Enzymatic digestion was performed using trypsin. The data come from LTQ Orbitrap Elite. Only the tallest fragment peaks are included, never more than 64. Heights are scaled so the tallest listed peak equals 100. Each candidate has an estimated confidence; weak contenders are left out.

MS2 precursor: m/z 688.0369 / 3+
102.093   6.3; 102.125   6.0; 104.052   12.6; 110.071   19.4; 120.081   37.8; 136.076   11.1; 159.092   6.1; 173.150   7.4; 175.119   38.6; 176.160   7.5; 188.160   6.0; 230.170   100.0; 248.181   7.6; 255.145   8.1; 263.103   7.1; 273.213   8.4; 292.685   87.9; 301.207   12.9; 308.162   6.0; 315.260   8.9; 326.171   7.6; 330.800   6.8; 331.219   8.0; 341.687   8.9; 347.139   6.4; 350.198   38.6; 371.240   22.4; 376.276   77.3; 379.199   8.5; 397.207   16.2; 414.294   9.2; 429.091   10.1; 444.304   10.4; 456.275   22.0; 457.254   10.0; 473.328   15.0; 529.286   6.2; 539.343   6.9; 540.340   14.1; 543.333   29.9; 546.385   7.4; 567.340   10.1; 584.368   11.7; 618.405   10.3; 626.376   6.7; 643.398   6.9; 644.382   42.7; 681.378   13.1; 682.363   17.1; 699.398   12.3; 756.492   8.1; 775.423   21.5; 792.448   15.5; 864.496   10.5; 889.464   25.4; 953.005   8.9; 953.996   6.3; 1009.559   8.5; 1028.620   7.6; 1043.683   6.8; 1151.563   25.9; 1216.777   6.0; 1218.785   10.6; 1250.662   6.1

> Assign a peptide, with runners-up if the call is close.
[TMT6plex]-ALETMNFDVIN[Deamidated]GRPVR
Confidence: very strong

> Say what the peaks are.
104.052 immonium M
120.081 immonium F
175.119 y1
230.170 cleaved tag
263.103 internal FD
273.213 a1
292.685 y5++
301.207 b1
341.687 y6-NH3++
347.139 internal TMN
350.198 y6++
371.240 y3
414.294 b2
456.275 y8++
543.333 b3
567.340 y5-NH3
584.368 y5
626.376 b4-H2O
644.382 b4
682.363 parent-NH3+++
775.423 b5
889.464 b6
1151.563 b8

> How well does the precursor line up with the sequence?
Referenced to the computed m/z of 688.0366, the error is +0.4 ppm.

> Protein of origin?
Poly(A) binding protein, cytoplasmic 1-like 2A (Pabpc1l2b, A0A8I5ZSJ2), residues 385 to 400.

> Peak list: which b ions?
b1, b2, b3, b4, b5, b6 and b8.

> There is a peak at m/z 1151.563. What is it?
The ion b8 accounts for m/z 1151.563: the first 8 residues (ALETMNFD), charge 1+.